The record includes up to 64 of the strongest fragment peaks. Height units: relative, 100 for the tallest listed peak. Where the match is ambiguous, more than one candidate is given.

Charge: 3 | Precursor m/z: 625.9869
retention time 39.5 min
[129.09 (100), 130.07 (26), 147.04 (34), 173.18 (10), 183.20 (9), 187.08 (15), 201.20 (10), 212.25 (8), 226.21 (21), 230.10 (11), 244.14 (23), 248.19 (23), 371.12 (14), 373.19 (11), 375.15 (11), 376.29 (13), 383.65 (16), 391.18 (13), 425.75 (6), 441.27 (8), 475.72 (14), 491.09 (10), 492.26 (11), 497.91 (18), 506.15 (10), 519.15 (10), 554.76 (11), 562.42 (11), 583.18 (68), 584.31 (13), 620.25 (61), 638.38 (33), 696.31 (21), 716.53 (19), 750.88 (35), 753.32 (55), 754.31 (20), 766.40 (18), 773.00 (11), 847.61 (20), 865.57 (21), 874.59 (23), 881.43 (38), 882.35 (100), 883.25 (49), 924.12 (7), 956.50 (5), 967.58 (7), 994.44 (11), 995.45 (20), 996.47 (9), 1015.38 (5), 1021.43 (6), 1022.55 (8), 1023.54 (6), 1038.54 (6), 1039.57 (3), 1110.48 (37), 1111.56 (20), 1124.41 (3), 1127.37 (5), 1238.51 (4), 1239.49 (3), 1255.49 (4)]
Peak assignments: 147.04 = y1, 248.19 = y2, 376.29 = y3, 638.38 = y5, 766.40 = y6, 383.65 = y6 2+, 881.43 = y7, 441.27 = y7 2+, 994.44 = y8, 497.91 = y8 2+, 562.42 = y9 2+, 554.76 = y14 3+, 371.12 = b3, 583.18 = b5, 696.31 = b6, 882.35 = b8, 995.45 = b9, 1110.48 = b10, 1238.51 = b11, 750.88 = b13 2+, 865.57 = b15 2+, 129.09 = y1-H2O, 230.10 = y2-H2O, 187.08 = a2, 753.32 = b7 or y13 2+, 584.31 = b5 13C, 883.25 = b8 13C, 996.47 = b9 13C, 1111.56 = b10 13C, 1239.49 = b11 13C
Best candidate: (ac)-GDRPDLGEIDKFDKTK
ID confidence: confident
Modifications: acetylation on the N-terminus
Theoretical neutral mass: 1874.9374 Da
Share of listed intensity explained: 66%
Backbone bonds with an ion: 12 of 15
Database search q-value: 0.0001
Precursor neutral mass: 1874.939 Da
Order taken from the database: G1-D2, P4-D5, F12-D13

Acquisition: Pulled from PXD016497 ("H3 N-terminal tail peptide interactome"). Species sampled: Xenopus laevis. Sample conditions: material: egg extract; extract: biotinylated H3.3 N-terminal tail peptide pull-down, streptavidin beads. The proteins underwent trypsin digestion. The peptide ions were fragmented by HCD; the mass spectrometer was Orbitrap Fusion. Fragments were measured at unit resolution, so match them within 0.5 m/z.